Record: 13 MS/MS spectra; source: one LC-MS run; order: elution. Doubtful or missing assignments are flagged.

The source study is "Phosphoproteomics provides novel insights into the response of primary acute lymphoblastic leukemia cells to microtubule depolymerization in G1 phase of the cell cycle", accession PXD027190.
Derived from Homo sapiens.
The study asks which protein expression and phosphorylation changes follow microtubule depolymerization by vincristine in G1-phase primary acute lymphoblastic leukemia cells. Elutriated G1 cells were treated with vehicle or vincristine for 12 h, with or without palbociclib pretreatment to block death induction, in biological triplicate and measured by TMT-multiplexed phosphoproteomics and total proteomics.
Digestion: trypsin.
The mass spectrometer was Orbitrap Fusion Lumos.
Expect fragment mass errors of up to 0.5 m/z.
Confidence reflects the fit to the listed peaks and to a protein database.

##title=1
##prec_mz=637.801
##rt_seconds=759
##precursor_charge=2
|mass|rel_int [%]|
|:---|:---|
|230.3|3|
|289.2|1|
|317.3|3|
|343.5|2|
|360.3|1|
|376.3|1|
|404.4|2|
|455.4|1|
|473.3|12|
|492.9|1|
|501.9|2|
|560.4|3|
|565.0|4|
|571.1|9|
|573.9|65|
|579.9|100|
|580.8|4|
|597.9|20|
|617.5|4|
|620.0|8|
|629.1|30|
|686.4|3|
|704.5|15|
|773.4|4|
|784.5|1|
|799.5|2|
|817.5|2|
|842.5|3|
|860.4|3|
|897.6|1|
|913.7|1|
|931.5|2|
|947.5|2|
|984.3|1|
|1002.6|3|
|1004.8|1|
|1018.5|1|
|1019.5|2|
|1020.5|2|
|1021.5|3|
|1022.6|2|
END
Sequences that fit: {"[+229.1629]-SSS[+79.9663]SGSLNAR": "80%", "[+229.1629]-SSSS[+79.9663]GSLNAR": "10%"}
What each peak is for the leading candidate: [(360.3, "y3"), (317.3, "b1"), (404.4, "b2"), (571.1, "b3"), (686.4, "y7-H2O"), (773.4, "y8-H3PO4"), (860.4, "y9-H3PO4"), (817.5, "b7-H3PO4"), (931.5, "b8-H3PO4"), (1002.6, "b9-H3PO4"), (289.2, "a1"), (376.3, "a2"), (473.3, "y4 or b3-H3PO4"), (704.5, "y7 or b6-H3PO4"), (629.1, "prec-H2O++")]

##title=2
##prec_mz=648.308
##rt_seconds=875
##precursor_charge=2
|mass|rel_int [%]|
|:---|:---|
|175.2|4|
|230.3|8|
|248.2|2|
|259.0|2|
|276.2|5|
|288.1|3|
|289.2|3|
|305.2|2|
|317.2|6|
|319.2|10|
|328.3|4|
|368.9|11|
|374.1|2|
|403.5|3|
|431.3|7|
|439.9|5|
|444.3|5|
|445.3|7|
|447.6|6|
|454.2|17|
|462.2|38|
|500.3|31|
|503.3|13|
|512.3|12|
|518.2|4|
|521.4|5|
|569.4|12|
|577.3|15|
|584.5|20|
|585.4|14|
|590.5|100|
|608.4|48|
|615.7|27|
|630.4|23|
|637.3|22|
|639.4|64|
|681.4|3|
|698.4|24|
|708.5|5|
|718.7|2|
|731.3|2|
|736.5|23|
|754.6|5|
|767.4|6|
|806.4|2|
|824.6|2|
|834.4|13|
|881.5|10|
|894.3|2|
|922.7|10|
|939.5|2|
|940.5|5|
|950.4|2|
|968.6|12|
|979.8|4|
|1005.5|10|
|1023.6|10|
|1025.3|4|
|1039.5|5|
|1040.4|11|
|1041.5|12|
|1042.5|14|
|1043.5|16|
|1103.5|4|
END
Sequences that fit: {"[+229.1629]-SGGS[+79.9663]HVWTR": "99%"}
What each peak is: [(175.2, "y1"), (276.2, "y2"), (462.2, "y3"), (698.4, "y5"), (317.2, "b1"), (431.3, "b3"), (834.4, "b6"), (444.3, "y3-H2O"), (445.3, "y3-NH3"), (681.4, "y5-NH3"), (767.4, "y6-H3PO4"), (824.6, "y7-H3PO4"), (881.5, "y8-H3PO4"), (500.3, "b4-H3PO4"), (637.3, "b5-H3PO4"), (319.2, "b5-H3PO4++"), (736.5, "b6-H3PO4"), (368.9, "b6-H3PO4++"), (1023.6, "b8-H3PO4"), (1103.5, "b8-H2O"), (512.3, "b8-H3PO4++"), (289.2, "a1"), (922.7, "y7 or b7-H3PO4"), (639.4, "prec-H2O++")]

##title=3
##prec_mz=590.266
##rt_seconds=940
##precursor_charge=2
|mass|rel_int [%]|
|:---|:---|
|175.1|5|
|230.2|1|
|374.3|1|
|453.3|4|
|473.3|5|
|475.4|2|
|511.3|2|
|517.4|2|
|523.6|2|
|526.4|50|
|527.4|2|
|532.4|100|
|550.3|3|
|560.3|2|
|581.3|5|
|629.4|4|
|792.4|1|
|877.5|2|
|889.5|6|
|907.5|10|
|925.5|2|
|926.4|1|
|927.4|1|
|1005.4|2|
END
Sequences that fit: {"[+229.1629]-GSVSS[+79.9663]YDR": "85%", "[+229.1629]-GSVS[+79.9663]SYDR": "5%"}
What each peak is for the leading candidate: [(175.1, "y1"), (453.3, "y3"), (374.3, "b2"), (473.3, "b3"), (560.3, "b4"), (1005.4, "b7"), (629.4, "b5-H3PO4"), (792.4, "b6-H3PO4"), (907.5, "b7-H3PO4"), (532.4, "a4"), (581.3, "prec-H2O++")]

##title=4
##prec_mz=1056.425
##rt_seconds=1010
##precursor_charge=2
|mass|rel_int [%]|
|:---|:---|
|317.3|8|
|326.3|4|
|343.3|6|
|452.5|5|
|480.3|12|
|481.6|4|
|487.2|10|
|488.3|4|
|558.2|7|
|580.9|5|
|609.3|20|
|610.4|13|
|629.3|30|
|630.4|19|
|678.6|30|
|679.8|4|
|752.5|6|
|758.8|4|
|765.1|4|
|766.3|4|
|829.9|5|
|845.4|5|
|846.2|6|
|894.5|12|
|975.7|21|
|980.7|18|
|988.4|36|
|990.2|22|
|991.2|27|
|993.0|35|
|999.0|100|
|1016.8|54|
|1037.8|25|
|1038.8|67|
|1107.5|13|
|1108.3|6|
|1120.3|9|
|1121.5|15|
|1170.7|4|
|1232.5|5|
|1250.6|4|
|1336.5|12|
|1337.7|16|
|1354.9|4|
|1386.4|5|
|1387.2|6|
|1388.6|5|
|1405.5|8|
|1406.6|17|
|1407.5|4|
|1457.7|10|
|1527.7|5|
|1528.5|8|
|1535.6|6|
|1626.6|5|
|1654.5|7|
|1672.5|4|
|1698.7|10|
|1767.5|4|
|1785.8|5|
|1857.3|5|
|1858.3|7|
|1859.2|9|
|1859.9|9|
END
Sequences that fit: {"[+229.1629]-SYES[+79.9663]SEDC[+57.0215]SEAAGSPAR": "75%", "[+229.1629]-SYESS[+79.9663]EDC[+57.0215]SEAAGSPAR": "20%"}
What each peak is for the leading candidate: [(343.3, "y3"), (487.2, "y5"), (558.2, "y6"), (629.3, "y7"), (1120.3, "y11"), (1336.5, "y13"), (752.5, "y14++"), (317.3, "b1"), (480.3, "b2"), (609.3, "b3"), (1107.5, "b7"), (326.3, "y3-NH3"), (988.4, "y10-NH3"), (1232.5, "y12-NH3"), (1405.5, "y14-H3PO4"), (894.5, "b6-H3PO4"), (1527.7, "b12-H3PO4"), (488.3, "y5 iso1"), (1108.3, "b7 iso1")]

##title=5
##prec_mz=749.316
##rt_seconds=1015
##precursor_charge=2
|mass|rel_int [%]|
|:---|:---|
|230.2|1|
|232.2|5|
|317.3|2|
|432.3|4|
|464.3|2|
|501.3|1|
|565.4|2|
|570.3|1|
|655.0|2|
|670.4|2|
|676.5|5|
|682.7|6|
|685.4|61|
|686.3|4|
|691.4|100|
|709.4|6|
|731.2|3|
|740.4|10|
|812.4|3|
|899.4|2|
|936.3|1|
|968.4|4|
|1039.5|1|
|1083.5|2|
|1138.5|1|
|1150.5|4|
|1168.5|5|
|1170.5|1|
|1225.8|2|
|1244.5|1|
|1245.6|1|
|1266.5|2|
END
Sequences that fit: {"[+229.1629]-SFTC[+57.0215]SSS[+79.9663]AEGR": "95%"}
What each peak is: [(232.2, "y2"), (432.3, "y4"), (464.3, "b2"), (565.4, "b3"), (812.4, "b5"), (899.4, "b6"), (501.3, "y5-H3PO4"), (936.3, "y9-H3PO4"), (1083.5, "y10-H3PO4"), (968.4, "b7-H3PO4"), (1039.5, "b8-H3PO4"), (1168.5, "b9-H3PO4"), (740.4, "prec-H2O++")]

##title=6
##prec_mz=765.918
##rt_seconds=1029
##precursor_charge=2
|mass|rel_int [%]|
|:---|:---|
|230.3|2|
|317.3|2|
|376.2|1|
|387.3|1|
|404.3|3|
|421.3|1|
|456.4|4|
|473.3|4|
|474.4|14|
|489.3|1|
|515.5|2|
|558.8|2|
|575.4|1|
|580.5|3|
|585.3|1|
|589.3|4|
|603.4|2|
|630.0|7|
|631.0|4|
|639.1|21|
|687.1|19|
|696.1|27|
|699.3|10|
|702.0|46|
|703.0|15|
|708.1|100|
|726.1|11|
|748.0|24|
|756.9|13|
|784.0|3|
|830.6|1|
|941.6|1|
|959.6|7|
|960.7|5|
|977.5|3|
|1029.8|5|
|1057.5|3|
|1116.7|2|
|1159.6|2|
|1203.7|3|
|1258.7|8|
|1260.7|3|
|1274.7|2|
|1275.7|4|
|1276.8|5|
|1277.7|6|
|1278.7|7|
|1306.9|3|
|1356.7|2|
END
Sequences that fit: {"[+229.1629]-SSS[+79.9663]K[+229.1629]ESLVR": "90%", "[+229.1629]-SSSK[+229.1629]ES[+79.9663]LVR": "5%"}
What each peak is for the leading candidate: [(387.3, "y3"), (474.4, "y4"), (603.4, "y5"), (317.3, "b1"), (404.3, "b2"), (1057.5, "b5"), (1356.7, "b8"), (456.4, "y4-H2O"), (1029.8, "y7-H3PO4"), (515.5, "y7-H3PO4++"), (1116.7, "y8-H3PO4"), (473.3, "b3-H3PO4"), (830.6, "b4-H3PO4"), (959.6, "b5-H3PO4"), (1159.6, "b7-H3PO4"), (580.5, "b7-H3PO4++"), (1258.7, "b8-H3PO4"), (376.2, "a2"), (756.9, "prec-H2O++")]

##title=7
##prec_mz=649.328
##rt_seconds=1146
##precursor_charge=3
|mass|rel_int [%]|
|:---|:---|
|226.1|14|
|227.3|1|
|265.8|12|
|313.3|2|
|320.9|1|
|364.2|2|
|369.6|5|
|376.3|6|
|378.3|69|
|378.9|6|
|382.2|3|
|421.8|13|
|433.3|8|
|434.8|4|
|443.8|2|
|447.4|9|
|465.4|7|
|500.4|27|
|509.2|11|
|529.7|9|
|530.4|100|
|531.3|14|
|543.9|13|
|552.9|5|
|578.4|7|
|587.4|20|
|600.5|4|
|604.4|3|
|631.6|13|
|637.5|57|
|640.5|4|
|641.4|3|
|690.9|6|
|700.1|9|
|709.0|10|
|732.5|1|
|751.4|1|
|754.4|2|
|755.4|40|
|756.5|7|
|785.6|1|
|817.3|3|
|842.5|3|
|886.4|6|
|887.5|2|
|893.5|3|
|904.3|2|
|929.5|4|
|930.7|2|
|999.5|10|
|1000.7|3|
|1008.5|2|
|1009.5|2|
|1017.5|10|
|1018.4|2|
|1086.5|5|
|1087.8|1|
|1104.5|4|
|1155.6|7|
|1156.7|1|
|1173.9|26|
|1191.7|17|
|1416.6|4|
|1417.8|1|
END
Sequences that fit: {"[+229.1629]-AM[+15.9949]S[+79.9663]TTSISSPQPGK[+229.1629]": "65%", "[+229.1629]-AM[+15.9949]ST[+79.9663]TSISSPQPGK[+229.1629]": "20%", "[+229.1629]-AM[+15.9949]STT[+79.9663]SISSPQPGK[+229.1629]": "10%"}
What each peak is for the leading candidate: [(376.3, "y1"), (433.3, "y2"), (530.4, "y3"), (265.8, "y3++"), (755.4, "y5"), (378.3, "y5++"), (842.5, "y6"), (421.8, "y6++"), (929.5, "y7"), (465.4, "y7++"), (817.3, "b5"), (904.3, "b6"), (1017.5, "b7"), (509.2, "b7++"), (1104.5, "b8"), (552.9, "b8++"), (1191.7, "b9"), (1416.6, "b11"), (709.0, "b11++"), (640.5, "y4-H2O"), (886.4, "b6-H2O"), (999.5, "b7-H2O"), (500.4, "b7-H2O++"), (1086.5, "b8-H2O"), (543.9, "b8-H2O++"), (587.4, "b9-H2O++"), (700.1, "b11-H2O++"), (531.3, "y3 iso1"), (756.5, "y5 iso1"), (887.5, "b6-H2O iso1"), (930.7, "y7 iso1"), (1000.7, "b7-H2O iso1"), (1018.4, "b7 iso1"), (1417.8, "b11 iso1")]

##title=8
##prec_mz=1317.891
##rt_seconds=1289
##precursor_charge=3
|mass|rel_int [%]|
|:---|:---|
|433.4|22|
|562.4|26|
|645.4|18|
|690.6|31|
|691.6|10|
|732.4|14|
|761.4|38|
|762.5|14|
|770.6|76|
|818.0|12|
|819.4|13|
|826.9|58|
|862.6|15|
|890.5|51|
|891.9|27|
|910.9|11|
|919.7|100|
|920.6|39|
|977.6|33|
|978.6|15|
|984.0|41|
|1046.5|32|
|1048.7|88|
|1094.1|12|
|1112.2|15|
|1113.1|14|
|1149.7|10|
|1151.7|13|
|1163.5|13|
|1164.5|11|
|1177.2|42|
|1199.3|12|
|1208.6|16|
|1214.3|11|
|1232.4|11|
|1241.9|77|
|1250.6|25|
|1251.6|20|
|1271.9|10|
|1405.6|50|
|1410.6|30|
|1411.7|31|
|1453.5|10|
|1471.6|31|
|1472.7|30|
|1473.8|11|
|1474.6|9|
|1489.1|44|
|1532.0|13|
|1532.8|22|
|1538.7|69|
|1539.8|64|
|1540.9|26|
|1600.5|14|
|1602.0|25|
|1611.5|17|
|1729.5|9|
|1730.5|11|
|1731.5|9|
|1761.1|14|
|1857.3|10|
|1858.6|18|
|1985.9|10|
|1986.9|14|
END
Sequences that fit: {"[+229.1629]-EGGGDSSASS[+79.9663]PTEEEQEQGEIGAC[+57.0215]SDEGTAQEGK[+229.1629]": "85%", "[+229.1629]-EGGGDSSAS[+79.9663]SPTEEEQEQGEIGAC[+57.0215]SDEGTAQEGK[+229.1629]": "5%"}
What each peak is for the leading candidate: [(433.4, "y2"), (562.4, "y3"), (690.6, "y4"), (761.4, "y5"), (862.6, "y6"), (919.7, "y7"), (1048.7, "y8"), (1163.5, "y9"), (1250.6, "y10"), (1410.6, "y11"), (1538.7, "y13"), (826.9, "y14++"), (1112.2, "y19++"), (1532.0, "y26++"), (645.4, "b5"), (732.4, "b6"), (819.4, "b7"), (890.5, "b8"), (977.6, "b9"), (1471.6, "b13"), (1600.5, "b14"), (1271.9, "b23++"), (1602.0, "y28-H2O++"), (1046.5, "b10-H3PO4"), (1453.5, "b13-H2O"), (691.6, "y4 iso1"), (762.5, "y5 iso1"), (920.6, "y7 iso1"), (978.6, "b9 iso1"), (1164.5, "y9 iso1"), (1251.6, "y10 iso1"), (1411.7, "y11 iso1"), (1472.7, "b13 iso1"), (1539.8, "y13 iso1")]

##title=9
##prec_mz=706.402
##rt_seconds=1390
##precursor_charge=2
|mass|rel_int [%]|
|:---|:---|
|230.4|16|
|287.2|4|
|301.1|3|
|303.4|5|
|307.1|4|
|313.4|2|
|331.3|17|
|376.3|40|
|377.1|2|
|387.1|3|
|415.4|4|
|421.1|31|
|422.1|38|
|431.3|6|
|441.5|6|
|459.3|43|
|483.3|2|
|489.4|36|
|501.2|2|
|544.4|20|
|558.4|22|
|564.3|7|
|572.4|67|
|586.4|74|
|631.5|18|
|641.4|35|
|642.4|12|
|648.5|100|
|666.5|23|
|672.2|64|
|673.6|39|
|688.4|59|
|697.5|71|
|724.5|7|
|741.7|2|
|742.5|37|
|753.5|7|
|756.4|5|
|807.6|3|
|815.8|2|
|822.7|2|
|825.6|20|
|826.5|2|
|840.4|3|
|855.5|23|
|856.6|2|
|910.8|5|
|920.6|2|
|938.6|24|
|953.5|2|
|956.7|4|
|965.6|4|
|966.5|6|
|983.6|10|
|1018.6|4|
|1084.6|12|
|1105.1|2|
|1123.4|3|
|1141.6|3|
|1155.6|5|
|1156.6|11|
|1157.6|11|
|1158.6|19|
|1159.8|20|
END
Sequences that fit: {"[+229.1629]-TQLSPS[+79.9663]IK[+229.1629]": "75%", "[+229.1629]-TQLS[+79.9663]PSIK[+229.1629]": "25%"}
What each peak is for the leading candidate: [(376.3, "y1"), (489.4, "y2"), (753.5, "y4"), (840.4, "y5"), (421.1, "y5++"), (953.5, "y6"), (331.3, "b1"), (459.3, "b2"), (572.4, "b3"), (756.4, "b5"), (558.4, "y3-H3PO4"), (742.5, "y5-H3PO4"), (855.5, "y6-H3PO4"), (983.6, "y7-H3PO4"), (641.4, "b4-H2O"), (825.6, "b6-H3PO4"), (938.6, "b7-H3PO4"), (1018.6, "b7-H2O"), (303.4, "a1"), (431.3, "a2"), (544.4, "a3"), (631.5, "a4"), (697.5, "prec-H2O++"), (826.5, "b6-H3PO4 iso1"), (856.6, "y6-H3PO4 iso1")]

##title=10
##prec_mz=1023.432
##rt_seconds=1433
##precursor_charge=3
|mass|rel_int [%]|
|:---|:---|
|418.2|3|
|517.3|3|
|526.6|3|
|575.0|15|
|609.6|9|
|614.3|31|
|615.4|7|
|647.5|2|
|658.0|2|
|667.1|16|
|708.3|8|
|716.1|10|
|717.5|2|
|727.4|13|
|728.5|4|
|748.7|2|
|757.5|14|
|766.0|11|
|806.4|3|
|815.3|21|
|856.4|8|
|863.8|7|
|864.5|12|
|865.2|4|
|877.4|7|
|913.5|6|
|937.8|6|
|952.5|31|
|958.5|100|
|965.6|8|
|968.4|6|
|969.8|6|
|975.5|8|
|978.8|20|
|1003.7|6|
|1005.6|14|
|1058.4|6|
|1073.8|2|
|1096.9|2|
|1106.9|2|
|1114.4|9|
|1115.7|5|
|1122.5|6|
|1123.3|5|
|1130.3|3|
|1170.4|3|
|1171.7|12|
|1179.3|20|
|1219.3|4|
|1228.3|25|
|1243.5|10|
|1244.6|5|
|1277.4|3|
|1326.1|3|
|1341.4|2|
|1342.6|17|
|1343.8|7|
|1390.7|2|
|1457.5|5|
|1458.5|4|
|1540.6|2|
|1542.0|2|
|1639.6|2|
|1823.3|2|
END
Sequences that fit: {"[+229.1629]-SQTTTERDS[+79.9663]DT[+79.9663]DVEEEELPVENR": "95%"}
What each peak is: [(418.2, "y3"), (614.3, "y5"), (727.4, "y6"), (856.4, "y7"), (1114.4, "y9"), (1243.5, "y10"), (1342.6, "y11"), (1457.5, "y12"), (647.5, "b4"), (575.0, "b8++"), (716.1, "b10++"), (806.4, "b11++"), (863.8, "b12++"), (913.5, "b13++"), (1106.9, "b16++"), (1171.7, "b17++"), (1228.3, "b18++"), (1326.1, "b20++"), (1390.7, "b21++"), (968.4, "y8-NH3"), (1540.6, "y13-H3PO4"), (609.6, "b9-H3PO4++"), (667.1, "b10-H3PO4++"), (757.5, "b11-H3PO4++"), (815.3, "b12-H3PO4++"), (864.5, "b13-H3PO4++"), (1058.4, "b16-H3PO4++"), (1122.5, "b17-H3PO4++"), (1179.3, "b18-H3PO4++"), (1005.6, "a7"), (615.4, "y5 iso1"), (728.5, "y6 iso1"), (1244.6, "y10 iso1"), (1343.8, "y11 iso1"), (1458.5, "y12 iso1")]

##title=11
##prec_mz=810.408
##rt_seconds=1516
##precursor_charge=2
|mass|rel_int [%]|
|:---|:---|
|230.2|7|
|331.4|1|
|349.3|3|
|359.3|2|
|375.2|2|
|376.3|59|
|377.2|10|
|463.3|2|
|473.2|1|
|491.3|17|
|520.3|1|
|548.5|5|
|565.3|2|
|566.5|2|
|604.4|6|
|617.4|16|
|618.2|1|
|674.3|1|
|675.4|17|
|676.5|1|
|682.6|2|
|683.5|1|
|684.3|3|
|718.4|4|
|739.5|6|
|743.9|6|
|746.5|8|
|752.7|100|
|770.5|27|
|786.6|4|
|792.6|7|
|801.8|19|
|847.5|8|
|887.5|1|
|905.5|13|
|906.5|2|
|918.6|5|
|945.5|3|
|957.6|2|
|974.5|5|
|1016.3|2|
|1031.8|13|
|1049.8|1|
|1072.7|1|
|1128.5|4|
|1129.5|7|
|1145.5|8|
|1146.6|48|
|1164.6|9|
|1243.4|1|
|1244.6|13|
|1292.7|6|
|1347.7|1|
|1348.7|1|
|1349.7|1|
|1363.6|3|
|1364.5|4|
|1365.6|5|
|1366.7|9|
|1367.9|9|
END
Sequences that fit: {"[+229.1629]-FNGS[+79.9663]TEALDK[+229.1629]": "95%"}
What each peak is: [(376.3, "y1"), (604.4, "y3"), (675.4, "y4"), (905.5, "y6"), (377.2, "b1"), (945.5, "b6"), (1016.3, "b7"), (1244.6, "b9"), (786.6, "y5-H2O"), (887.5, "y6-H2O"), (974.5, "y7-H3PO4"), (1145.5, "y9-H3PO4"), (617.4, "b4-H3PO4"), (718.4, "b5-H3PO4"), (847.5, "b6-H3PO4"), (918.6, "b7-H3PO4"), (1146.6, "b9-H3PO4"), (349.3, "a1"), (463.3, "a2"), (520.3, "a3"), (491.3, "y2 or b2"), (618.2, "b4-H3PO4 iso1"), (676.5, "y4 iso1"), (906.5, "y6 iso1")]

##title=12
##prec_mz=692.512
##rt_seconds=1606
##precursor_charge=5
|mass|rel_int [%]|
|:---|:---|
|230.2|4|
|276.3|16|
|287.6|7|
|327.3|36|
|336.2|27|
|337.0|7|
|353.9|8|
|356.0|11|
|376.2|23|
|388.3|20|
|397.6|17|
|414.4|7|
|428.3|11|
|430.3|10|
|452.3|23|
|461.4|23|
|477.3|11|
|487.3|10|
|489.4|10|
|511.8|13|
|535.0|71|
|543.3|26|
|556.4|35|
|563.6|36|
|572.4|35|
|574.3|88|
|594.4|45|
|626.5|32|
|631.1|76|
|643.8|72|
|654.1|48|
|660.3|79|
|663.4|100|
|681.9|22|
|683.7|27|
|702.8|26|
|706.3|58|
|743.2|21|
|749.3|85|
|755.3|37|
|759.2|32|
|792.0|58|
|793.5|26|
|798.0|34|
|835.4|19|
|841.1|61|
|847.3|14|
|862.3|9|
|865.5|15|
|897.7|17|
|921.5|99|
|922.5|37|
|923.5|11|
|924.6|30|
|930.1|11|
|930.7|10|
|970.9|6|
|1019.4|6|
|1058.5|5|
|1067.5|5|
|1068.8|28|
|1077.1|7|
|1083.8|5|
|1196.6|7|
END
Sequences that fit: {"[+229.1629]-VVDYSQFQES[+79.9663]DDADEDYGRDSGPPTK[+229.1629]": "98%"}
What each peak is: [(376.2, "y1"), (477.3, "y2"), (574.3, "y3"), (287.6, "y3++"), (336.2, "y4++"), (930.7, "y7"), (572.4, "y9++"), (1067.5, "y17++"), (798.0, "y19+++"), (428.3, "b2"), (543.3, "b3"), (706.3, "b4"), (353.9, "b4++"), (793.5, "b5"), (921.5, "b6"), (461.4, "b6++"), (1196.6, "b8"), (897.7, "b13++"), (1019.4, "b15++"), (1077.1, "b16++"), (1058.5, "y17-H2O++"), (970.9, "b15-H3PO4++"), (922.5, "b6 iso1")]

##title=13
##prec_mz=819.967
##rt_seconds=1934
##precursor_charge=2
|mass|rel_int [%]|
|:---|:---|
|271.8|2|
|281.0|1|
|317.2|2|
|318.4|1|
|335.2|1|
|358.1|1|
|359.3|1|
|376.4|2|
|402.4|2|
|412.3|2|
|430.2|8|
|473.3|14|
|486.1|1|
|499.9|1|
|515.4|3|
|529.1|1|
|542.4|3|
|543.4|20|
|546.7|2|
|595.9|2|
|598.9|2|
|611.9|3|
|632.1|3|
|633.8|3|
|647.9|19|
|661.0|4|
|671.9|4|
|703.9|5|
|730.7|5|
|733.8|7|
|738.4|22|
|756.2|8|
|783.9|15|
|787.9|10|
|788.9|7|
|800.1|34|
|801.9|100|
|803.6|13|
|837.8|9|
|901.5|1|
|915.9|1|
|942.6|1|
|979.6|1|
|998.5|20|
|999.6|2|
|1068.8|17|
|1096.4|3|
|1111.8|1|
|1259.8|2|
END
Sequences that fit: {"[+229.1629]-SILPYPVS[+79.9663]PK[+229.1629]": "99%"}
What each peak is: [(473.3, "y2"), (1096.4, "y7"), (317.2, "b1"), (430.2, "b2"), (543.4, "b3"), (803.6, "b5"), (542.4, "y3-H3PO4"), (738.4, "y5-H3PO4"), (901.5, "y6-H3PO4"), (998.5, "y7-H3PO4"), (1111.8, "y8-H3PO4"), (1068.8, "b8-H3PO4"), (402.4, "a2"), (515.4, "a3")]